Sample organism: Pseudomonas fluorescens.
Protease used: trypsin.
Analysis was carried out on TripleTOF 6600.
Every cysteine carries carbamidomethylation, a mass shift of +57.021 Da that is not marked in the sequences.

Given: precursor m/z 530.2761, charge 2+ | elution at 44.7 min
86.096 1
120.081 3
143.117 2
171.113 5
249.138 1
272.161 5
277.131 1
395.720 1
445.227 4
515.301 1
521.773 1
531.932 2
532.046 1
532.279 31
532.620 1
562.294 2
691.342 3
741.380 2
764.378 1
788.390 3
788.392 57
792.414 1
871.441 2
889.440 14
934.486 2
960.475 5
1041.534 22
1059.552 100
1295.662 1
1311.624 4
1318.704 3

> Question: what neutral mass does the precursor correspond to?
It is 1058.538 Da, since (m/z − 1.00728) × 2 gives that value.

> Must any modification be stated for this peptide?
No modifications to list.

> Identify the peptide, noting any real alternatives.
VATPEWQTK
Match confidence: 99%
Could also be: none

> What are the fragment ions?
a2 (143.117), b2 (171.113), b3 (272.161), y7^2 (445.227), p-NH3^2 (521.773), y4 (562.294), y5 (691.342), y6 (788.392), y7-H2O (871.441), y7 (889.440), y8 (960.475), p (1059.552)